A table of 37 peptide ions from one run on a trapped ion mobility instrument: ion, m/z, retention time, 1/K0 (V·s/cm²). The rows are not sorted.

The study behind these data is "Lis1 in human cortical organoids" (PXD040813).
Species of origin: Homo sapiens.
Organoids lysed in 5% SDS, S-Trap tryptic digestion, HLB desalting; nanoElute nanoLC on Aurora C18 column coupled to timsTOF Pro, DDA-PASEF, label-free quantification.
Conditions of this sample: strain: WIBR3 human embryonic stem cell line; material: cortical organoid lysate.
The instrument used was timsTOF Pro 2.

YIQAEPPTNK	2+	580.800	16.5	0.866
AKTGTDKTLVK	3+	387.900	3.5	0.667
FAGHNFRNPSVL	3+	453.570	38.0	0.724
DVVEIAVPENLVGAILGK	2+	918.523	101.7	1.096
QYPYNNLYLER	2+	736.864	45.9	0.964
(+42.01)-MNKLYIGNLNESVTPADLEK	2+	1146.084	69.2	1.242
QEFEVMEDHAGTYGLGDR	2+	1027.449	47.7	1.116
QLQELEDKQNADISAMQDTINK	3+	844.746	47.7	1.008
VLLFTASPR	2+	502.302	45.9	0.852
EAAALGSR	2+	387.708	5.7	0.714
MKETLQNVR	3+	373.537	10.9	0.718
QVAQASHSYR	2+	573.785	4.0	0.926
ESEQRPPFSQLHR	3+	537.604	19.6	0.735
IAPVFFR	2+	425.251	47.5	0.757
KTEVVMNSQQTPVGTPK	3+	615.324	24.0	0.810
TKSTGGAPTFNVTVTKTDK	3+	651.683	23.7	0.885
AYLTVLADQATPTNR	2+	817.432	50.0	1.081
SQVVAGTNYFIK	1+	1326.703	44.3	1.543
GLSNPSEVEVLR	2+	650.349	42.0	0.917
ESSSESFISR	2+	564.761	20.1	0.842
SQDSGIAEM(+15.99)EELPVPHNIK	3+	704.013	45.3	0.859
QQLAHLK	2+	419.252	6.2	0.761
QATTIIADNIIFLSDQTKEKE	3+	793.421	66.5	0.991
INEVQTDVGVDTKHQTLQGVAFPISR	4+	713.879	54.0	0.894
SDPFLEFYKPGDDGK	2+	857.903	55.1	1.038
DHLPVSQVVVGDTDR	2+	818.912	39.9	1.015
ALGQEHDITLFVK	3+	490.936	48.4	0.774
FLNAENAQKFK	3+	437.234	24.3	0.737
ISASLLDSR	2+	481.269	33.6	0.796
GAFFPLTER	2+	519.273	51.3	0.831
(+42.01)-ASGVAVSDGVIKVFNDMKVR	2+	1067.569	72.3	1.321
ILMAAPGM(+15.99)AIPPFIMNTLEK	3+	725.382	90.8	0.864
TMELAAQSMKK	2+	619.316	16.4	0.925
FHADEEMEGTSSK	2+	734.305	13.6	0.933
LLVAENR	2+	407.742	15.7	0.751
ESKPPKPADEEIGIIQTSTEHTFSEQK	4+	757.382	48.0	0.973
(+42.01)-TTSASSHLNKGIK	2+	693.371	13.0	0.996